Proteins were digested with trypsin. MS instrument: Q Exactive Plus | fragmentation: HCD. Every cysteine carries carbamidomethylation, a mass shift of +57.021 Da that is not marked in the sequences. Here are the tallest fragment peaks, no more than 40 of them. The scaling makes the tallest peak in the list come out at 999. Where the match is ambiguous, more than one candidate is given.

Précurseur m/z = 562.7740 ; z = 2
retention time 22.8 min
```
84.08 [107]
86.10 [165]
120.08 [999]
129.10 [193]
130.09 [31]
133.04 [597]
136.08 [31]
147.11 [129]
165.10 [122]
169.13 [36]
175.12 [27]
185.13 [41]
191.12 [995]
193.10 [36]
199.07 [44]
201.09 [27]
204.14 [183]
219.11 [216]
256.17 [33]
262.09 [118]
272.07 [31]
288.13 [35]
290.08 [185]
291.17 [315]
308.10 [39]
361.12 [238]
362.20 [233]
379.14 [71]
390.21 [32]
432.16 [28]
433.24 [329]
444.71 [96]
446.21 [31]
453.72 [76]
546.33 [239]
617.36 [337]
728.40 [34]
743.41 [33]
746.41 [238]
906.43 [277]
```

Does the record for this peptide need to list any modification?
No, none.

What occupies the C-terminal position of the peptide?
That is lysine (K).

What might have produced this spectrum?
AFCEAIAASGK (99%)

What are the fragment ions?
147.11,y1+
204.14,y2+
291.17,y3+
362.20,y4+
433.24,y5+
546.33,y6+
617.36,y7+
746.41,y8+
906.43,y9+
453.72,y9++
219.11,b2+
379.14,b3+
129.10,y1-H2O+
130.09,y1-NH3+
728.40,y8-H2O+
444.71,y9-H2O++
191.12,a2+
185.13,int. AI
201.09,int. EA
256.17,int. AIA
262.09,int. CE-CO
272.07,int. CE-H2O
290.08,int. CE
308.10,int. FC
361.12,int. CEA
84.08,immonium K-NH3
86.10,immonium L/I
120.08,immonium F
133.04,immonium C(cam)

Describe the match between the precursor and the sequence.
The mass error is +0.2 ppm, as the calculated m/z is 562.7739.

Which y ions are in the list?
y1, y2, y3, y4, y5, y6, y7, y8 and y9.

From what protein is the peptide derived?
Cell division protein FtsN (ftsN, B8GX61), residues 251 to 261.